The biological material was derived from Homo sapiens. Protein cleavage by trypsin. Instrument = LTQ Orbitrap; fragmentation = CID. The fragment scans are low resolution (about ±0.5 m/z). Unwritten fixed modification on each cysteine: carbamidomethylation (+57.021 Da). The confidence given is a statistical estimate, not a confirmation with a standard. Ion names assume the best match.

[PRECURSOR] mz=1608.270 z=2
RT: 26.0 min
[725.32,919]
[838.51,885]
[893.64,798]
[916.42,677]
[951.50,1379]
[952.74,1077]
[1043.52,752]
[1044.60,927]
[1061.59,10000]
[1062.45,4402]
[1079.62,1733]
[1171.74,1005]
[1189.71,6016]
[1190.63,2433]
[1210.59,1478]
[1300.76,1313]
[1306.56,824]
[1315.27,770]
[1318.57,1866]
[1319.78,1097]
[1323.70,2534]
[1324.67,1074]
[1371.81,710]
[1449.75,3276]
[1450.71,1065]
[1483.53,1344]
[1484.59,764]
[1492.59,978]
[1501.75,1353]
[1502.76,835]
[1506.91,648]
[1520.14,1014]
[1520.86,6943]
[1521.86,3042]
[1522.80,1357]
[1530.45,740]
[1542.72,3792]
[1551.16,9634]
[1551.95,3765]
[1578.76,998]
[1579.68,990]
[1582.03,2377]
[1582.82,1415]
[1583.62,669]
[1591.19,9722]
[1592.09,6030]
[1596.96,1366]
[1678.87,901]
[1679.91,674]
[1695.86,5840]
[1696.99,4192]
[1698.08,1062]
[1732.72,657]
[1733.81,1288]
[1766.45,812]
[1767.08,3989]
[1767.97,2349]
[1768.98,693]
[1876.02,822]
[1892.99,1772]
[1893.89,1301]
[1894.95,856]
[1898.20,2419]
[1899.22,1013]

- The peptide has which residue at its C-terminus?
  It is arginine (R).

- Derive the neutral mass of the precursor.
  From (m/z − 1.00728) × 2 we get 3214.525 Da.

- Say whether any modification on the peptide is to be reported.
  Modifications to report: none.

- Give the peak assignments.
  893.64  y8
1061.59  y10 +PA
1189.71  y11 +K
1318.57  y12 +E
1449.75  y13 +M
1520.86  y14 +A
1732.72  y16 +LV
1892.99  y17 +C
1371.81  y24^2
1551.16  y27^2 +VMQ
725.32  b6
838.51  b7 +L
951.50  b8 +L
1079.62  b9 +Q
1210.59  b10 +M
1323.70  b11 +L
1483.53  b12 +C
1596.96  b13 +L
1695.86  b14 +V
1767.08  b15 +A
1898.20  b16 +M
1043.52  y10-H2O
1044.60  y10-NH3
1171.74  y11-H2O
1300.76  y12-H2O
1876.02  y17-NH3
1578.76  b13-H2O
1678.87  b14-NH3
1062.45  y10 M+1
1190.63  y11 M+1
1324.67  b11 M+1
1450.71  y13 M+1
1484.59  b12 M+1
1521.86  y14 M+1
1679.91  b14-NH3 M+1
1696.99  b14 M+1
1767.97  b15 M+1
1893.89  y17 M+1
1899.22  b16 M+1

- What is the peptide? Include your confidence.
  DVMQNHLLQMLCLVAMEKPASTNSDDVR, probability 0.99

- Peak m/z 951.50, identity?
  m/z 951.50 corresponds to b8, i.e. the first 8 residues (DVMQNHLL), charge 1+.

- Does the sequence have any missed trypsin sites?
  Count: 0.